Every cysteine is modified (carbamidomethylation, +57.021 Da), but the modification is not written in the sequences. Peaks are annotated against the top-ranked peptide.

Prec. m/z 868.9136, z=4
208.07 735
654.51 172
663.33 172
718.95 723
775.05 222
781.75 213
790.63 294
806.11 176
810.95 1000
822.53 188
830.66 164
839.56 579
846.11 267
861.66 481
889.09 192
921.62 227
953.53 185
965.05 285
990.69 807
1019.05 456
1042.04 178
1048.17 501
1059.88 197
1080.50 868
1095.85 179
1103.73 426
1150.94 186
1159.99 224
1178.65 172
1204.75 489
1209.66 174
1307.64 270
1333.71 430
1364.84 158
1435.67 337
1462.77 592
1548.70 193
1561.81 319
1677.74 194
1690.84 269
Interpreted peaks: y14(2+) 781.75, y7 790.63, y15(2+) 846.11, y8 861.66, y9 990.69, y26(3+) 1019.05, y27-H2O(3+) 1042.04, y27(3+) 1048.17, y28(3+) 1080.50, y19(2+) 1095.85, y10 1103.73, y20-H2O(2+) 1150.94, y20(2+) 1159.99, y11 1204.75, y12 1333.71, y24(2+) 1364.84, y13 1462.77, y14 1561.81, y15 1690.84
Ranking:
1. SFPSYYSSHVQEEQIEVEETIEASKVEEAK | 99%
PTMs: none
Formula: C152H230N36O57
Monoisotopic mass: 3471.6206 Da
Mass error: +1.4 ppm
Explained intensity: 53%
Source protein: Neurofilament light polypeptide (NEFL, A0ABM5EP57)
Taxon: Pogona vitticeps
Observed mass: 3471.625 Da
Residues whose order the peaks leave open: S1-F2, S7-V10, E12-I15, S24-K30

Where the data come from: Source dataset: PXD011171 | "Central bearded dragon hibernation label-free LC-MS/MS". The sample analysed here came from Pogona vitticeps. Cleavage enzyme: trypsin. Instrument used: Orbitrap Fusion Lumos. Fragment tolerance: 0.5 m/z.